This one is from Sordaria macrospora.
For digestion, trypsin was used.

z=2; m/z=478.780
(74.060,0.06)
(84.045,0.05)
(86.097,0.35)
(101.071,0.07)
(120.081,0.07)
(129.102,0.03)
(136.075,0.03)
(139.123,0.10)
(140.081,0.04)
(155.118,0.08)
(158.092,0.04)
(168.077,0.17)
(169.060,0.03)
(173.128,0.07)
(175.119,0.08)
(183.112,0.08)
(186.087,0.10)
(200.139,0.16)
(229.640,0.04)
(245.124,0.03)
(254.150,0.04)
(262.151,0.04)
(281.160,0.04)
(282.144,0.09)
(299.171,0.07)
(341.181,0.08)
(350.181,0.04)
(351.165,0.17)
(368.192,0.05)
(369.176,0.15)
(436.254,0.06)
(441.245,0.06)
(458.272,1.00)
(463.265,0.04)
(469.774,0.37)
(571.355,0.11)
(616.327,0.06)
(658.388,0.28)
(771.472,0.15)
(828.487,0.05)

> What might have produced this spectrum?
#1 QGLSIPVSR [near certain]

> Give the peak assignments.
175.119 → y1
262.151 → y2
458.272 → y4
229.640 → y4²⁺
571.355 → y5
658.388 → y6
771.472 → y7
828.487 → y8
186.087 → b2
299.171 → b3
245.124 → y2-NH3
441.245 → y4-NH3
168.077 → b2-H2O
169.060 → b2-NH3
281.160 → b3-H2O
282.144 → b3-NH3
368.192 → b4-H2O
369.176 → b4-NH3
101.071 → a1
158.092 → a2
469.774 → precursor-H2O²⁺
84.045 → Q-NH3 immonium
86.097 → L/I immonium

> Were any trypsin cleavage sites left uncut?
No, none.